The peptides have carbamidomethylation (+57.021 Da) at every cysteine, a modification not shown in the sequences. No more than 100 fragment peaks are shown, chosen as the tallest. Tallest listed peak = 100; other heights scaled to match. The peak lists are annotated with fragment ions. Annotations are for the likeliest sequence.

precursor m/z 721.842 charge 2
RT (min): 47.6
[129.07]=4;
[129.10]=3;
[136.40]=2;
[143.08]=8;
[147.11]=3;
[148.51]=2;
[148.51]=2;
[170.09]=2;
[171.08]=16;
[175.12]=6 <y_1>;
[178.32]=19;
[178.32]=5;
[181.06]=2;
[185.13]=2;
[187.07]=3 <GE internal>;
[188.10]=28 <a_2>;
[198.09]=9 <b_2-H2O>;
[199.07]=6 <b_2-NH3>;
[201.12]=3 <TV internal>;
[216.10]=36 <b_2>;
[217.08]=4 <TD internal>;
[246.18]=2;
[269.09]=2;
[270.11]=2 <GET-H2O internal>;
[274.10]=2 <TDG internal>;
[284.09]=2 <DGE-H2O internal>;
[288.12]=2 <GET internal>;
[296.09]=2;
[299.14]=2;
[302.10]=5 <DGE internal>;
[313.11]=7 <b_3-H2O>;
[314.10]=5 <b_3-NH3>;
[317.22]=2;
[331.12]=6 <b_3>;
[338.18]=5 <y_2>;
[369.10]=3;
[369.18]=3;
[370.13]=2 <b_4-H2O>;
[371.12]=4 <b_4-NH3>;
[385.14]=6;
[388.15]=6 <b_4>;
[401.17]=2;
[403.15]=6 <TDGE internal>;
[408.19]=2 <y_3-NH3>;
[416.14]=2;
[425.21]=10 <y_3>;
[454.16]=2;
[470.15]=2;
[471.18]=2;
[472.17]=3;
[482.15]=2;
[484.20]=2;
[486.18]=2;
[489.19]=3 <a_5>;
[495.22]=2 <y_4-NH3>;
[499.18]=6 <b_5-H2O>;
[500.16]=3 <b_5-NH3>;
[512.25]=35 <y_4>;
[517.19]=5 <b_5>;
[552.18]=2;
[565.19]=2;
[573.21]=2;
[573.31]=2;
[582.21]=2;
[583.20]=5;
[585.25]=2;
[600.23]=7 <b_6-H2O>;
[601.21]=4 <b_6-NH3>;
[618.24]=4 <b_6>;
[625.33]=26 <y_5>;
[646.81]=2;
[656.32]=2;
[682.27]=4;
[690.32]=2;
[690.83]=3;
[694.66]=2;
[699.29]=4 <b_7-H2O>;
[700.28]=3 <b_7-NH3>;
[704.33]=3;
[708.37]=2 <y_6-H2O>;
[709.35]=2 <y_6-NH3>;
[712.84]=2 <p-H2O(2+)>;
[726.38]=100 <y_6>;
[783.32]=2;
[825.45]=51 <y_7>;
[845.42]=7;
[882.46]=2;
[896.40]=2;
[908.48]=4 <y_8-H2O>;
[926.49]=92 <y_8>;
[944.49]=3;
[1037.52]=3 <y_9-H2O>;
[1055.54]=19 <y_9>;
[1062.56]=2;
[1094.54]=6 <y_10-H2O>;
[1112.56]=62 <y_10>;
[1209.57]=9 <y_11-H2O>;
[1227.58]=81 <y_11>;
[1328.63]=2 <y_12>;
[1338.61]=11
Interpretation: NTDGETVTLSSYR - 99%
Explained intensity: 81%
Backbone bonds with an ion: 12 of 12
Observed mass: 1441.669 Da
Order not shown by the fragments: none

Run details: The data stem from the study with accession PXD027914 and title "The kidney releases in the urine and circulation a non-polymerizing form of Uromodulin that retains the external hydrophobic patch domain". Experimental condition: organism: Homo sapiens; method: Orbitrap Fusion Lumos, trypsin digest, EThcD. The proteins underwent trypsin digestion. Fragmented by HCD.